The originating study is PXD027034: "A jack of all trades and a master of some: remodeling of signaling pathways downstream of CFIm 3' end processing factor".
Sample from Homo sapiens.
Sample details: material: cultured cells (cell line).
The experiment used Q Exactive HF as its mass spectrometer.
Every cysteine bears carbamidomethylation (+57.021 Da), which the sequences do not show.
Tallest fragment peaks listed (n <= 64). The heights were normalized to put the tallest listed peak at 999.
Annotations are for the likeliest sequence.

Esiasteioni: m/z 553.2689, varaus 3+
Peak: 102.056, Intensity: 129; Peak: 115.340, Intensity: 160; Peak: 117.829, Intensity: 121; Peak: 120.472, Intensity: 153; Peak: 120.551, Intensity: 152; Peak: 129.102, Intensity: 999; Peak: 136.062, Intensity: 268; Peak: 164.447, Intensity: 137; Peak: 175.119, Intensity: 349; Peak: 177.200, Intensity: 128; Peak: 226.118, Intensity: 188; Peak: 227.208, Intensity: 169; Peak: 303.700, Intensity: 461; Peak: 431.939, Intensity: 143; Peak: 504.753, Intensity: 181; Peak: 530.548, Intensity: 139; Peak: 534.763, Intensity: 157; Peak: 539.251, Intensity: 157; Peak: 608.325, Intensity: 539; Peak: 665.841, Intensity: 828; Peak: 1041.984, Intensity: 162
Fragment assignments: no assignments
Rank 1: none found
Neutral mass: 1656.785 Da